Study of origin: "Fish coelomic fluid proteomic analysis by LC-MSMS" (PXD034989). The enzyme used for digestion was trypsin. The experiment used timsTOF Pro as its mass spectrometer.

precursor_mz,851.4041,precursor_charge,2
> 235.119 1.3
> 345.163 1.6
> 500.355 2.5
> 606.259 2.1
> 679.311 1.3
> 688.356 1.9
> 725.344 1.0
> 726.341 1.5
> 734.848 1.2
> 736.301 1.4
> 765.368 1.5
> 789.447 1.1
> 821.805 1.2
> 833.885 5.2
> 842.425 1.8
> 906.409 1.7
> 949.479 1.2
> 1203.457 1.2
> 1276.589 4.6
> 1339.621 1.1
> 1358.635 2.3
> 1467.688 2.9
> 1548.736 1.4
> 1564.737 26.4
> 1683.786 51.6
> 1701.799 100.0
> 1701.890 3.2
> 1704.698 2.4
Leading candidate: HPQQDFC(+57.02)SSDIVIR
Confidence: 99%
Calculated monoisotopic mass: 1700.7941 Da | Precursor error: -0.2 ppm | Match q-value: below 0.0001 | Residues whose order the peaks leave open: Q4-D5, S8-D10, I11-R14
Peak assignments: 235.119 [b2+] | 345.163 [b3-H2O+] | 500.355 [y4+] | 606.259 [b5+] | 725.344 [y12-H2O++] | 736.301 [b6-NH3+] | 789.447 [y7+] | 949.479 [y8+] | 1339.621 [y11+] | 1467.688 [y12+] | 1564.737 [y13+] | 1701.799 [precursor+]